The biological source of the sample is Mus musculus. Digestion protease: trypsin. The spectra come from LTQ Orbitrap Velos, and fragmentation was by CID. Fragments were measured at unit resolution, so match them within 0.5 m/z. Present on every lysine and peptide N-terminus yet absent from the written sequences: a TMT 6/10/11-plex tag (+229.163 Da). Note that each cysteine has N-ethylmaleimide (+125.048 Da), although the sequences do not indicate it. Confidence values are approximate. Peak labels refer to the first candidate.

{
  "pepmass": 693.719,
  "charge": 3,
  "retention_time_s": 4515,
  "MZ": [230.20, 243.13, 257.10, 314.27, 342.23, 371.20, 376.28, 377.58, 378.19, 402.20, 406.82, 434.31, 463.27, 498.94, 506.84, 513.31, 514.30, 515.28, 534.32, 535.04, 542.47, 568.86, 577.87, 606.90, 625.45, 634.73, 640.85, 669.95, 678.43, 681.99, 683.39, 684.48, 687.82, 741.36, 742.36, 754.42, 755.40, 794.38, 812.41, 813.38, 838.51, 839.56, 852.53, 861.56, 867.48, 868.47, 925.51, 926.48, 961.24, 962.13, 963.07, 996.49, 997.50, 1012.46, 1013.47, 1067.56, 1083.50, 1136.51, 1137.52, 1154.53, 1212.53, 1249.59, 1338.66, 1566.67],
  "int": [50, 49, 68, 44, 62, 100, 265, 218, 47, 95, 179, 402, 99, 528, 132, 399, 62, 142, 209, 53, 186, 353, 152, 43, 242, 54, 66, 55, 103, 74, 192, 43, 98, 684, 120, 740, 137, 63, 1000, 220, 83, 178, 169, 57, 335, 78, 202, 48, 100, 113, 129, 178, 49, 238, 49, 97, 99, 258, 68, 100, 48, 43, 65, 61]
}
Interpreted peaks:
257.10 → y2++
342.23 → b5++
371.20 → y3++
376.28 → y1+
402.20 → b2+
406.82 → y4++
434.31 → b7++
463.27 → y5++
498.94 → b8++
506.84 → y6++
513.31 → y2+
514.30 → y2+ isotope
515.28 → b3+
534.32 → b9++
542.47 → y7++
568.86 → b10-H2O++
577.87 → b10++
606.90 → y8++
625.45 → b11-H2O++
669.95 → b12++
683.39 → b5+
684.48 → b5+ isotope
687.82 → parent-H2O+++
741.36 → y3+
742.36 → y3+ isotope
754.42 → b6+
755.40 → b6+ isotope
794.38 → y4-H2O+
812.41 → y4+
813.38 → y4+ isotope
839.56 → y13++
852.53 → b14++
867.48 → b7+
868.47 → b7+ isotope
925.51 → y5+
926.48 → y5+ isotope
996.49 → b8+
997.50 → b8+ isotope
1012.46 → y6+
1013.47 → y6+ isotope
1067.56 → b9+
1083.50 → y7+
1136.51 → b10-H2O+
1137.52 → b10-H2O+ isotope
1154.53 → b10+
1212.53 → y8+
1249.59 → b11-H2O+
1338.66 → b12+
1566.67 → b13+
Peptide: GDLPAALEASIACHK (99%)
Modifications: only the fixed ones
Chemical formula: C86[13C]8H153N21[15N]2O27S
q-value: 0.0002
From protein: Leucine-rich PPR motif-containing protein, mitochondrial (Lrpprc, Q6PB66)